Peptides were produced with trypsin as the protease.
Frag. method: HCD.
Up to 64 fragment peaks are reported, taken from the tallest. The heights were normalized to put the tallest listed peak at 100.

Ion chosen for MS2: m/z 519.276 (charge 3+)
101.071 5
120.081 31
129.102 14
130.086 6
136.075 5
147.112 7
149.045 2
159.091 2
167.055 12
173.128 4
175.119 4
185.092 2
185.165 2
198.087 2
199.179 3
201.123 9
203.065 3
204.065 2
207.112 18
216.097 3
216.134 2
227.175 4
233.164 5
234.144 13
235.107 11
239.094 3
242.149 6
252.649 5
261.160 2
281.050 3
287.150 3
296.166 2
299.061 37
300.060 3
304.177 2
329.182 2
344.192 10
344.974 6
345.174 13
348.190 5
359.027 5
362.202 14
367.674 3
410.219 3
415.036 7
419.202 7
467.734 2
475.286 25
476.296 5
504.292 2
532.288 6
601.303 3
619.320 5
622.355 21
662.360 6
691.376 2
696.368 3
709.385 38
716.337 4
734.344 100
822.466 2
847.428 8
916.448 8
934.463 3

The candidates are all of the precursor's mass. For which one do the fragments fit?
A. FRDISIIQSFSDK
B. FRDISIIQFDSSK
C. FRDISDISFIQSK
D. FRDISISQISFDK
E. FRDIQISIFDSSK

FRDISDISFIQSK, option C. The matched b and y ions number 5 for A, 6 for B, 16 for C, 6 for D and 6 for E.

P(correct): 99%
Assigned peaks:
  147.112 y1
  234.144 y2
  362.202 y3
  475.286 y4
  622.355 y5
  709.385 y6
  822.466 y7
  304.177 b2
  419.202 b3
  532.288 b4
  619.320 b5
  734.344 b6
  367.674 b6^2
  847.428 b7
  934.463 b8
  467.734 b8^2
  129.102 y1-H2O
  130.086 y1-NH3
  216.134 y2-H2O
  344.192 y3-H2O
  345.174 y3-NH3
  691.376 y6-H2O
  287.150 b2-NH3
  601.303 b5-H2O
  716.337 b6-H2O
  916.448 b8-H2O
  504.292 a4
  173.128 internal-IS-CO
  198.087 internal-QS-H2O
  201.123 internal-IS
  203.065 internal-SD
  207.112 internal-SF-CO
  216.097 internal-QS
  233.164 internal-FI-CO
  235.107 internal-SF
  242.149 internal-IQ
  261.160 internal-FI
  329.182 internal-IQS
  348.190 internal-ISF
  101.071 imm. Q
  120.081 imm. F